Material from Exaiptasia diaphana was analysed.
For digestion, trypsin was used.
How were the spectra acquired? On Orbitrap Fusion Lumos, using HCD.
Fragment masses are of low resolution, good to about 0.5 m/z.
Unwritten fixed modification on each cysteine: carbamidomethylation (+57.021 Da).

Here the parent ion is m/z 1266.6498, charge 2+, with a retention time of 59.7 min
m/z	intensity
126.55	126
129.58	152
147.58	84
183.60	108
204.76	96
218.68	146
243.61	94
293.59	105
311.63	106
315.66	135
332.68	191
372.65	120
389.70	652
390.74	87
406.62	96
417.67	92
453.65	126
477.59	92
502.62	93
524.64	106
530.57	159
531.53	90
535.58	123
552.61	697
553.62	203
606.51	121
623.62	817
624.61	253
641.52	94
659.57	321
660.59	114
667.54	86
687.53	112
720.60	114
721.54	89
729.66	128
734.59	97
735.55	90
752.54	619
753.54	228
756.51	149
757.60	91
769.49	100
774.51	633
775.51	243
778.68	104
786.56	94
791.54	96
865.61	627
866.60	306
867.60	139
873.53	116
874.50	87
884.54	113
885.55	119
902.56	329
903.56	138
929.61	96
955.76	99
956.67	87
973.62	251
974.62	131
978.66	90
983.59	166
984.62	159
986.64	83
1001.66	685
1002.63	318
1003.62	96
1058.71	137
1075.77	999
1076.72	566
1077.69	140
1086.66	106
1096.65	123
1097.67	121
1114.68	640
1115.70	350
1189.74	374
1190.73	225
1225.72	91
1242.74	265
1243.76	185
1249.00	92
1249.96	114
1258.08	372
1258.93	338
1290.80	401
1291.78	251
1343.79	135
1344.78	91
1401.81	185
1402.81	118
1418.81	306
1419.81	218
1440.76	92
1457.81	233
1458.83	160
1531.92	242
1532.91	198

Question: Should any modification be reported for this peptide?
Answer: Nope.

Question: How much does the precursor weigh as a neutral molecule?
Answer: 2531.285 Da, calculated as (m/z − 1.00728) × 2.

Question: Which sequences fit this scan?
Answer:
* KSGGSLEDQVIQTNPILEAYGNAK [secure, 99%]

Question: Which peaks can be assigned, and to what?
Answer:
530.57 b6
552.61 y5
553.62 y5 13C
623.62 y6
624.61 y6 13C
641.52 b7-H2O
659.57 b7
660.59 b7 13C
752.54 y7
753.54 y7 13C
756.51 b8-H2O
757.60 b8-H2O 13C
774.51 b8
775.51 b8 13C
865.61 y8
866.60 y8 13C
884.54 b9-H2O
885.55 b9-NH3
902.56 b9
903.56 b9 13C
973.62 a10
978.66 y9
983.59 b10-H2O
1001.66 b10
1002.63 b10 13C
1058.71 y10-NH3 or y19 2+
1075.77 y10
1076.72 y10 13C
1086.66 a11
1096.65 b11-H2O
1114.68 b11
1115.70 b11 13C
1189.74 y11
1190.73 y11 13C
1225.72 b12-NH3
1242.74 b12
1243.76 b12 13C
1258.08 precursor-H2O 2+
1290.80 y12
1291.78 y12 13C
1343.79 b13
1344.78 b13 13C
1401.81 y13-NH3
1402.81 y13-NH3 13C
1418.81 y13
1419.81 y13 13C
1440.76 b14-NH3
1457.81 b14
1458.83 b14 13C
1531.92 y14
1532.91 y14 13C

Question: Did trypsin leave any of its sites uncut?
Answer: Yes: after K1 (1 in all).